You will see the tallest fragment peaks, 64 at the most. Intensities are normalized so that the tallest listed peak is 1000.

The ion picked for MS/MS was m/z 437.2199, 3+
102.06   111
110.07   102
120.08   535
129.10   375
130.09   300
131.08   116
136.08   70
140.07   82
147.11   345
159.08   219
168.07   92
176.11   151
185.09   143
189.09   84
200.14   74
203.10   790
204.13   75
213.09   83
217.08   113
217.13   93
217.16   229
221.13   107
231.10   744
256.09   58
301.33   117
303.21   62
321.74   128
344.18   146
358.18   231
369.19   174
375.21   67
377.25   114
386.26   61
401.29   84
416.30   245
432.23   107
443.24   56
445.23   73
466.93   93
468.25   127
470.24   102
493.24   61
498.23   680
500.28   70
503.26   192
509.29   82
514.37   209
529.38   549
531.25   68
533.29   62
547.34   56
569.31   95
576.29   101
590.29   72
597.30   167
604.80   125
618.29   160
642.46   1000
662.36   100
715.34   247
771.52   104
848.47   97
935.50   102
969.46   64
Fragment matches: Imm-E (102.06), y1-H2O (129.10), y1-NH3 (130.09), a2 (131.08), y1 (147.11), b2 (159.08), y8^2 (468.25), y4 (547.34), y10^2 (576.29), y11^2 (604.80), y5 (662.36), y7 (848.47), y8 (935.50)
Rank 1: TGSESSVDRLMK 0.90
Formula: C52H92N16O21S; Theoretical neutral mass: 1308.6344 Da; Error: +2.7 ppm; Matched intensity: 19%; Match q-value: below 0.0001; From protein: Coatomer subunit gamma-2 (Copg2, Q9QXK3); Protein positions: 351-362; Observed mass: 1308.638 Da; Stretches of unproven order: S3-E4, S6-V7, R9-M11
Probable second peptide in the scan: RPDEVPDAGPMK, 3+, precursor 437.88. Ions: b3 (369.19), y3 (375.21), y4 (432.23), b4 (498.23), y5 (503.26), b5 (597.30), y6 (618.29), y7 (715.34)

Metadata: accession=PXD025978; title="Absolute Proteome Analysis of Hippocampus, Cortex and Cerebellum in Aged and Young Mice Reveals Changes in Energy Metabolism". organism=Mus musculus. Protein cleavage by trypsin. These are HCD spectra acquired on Q Exactive HF.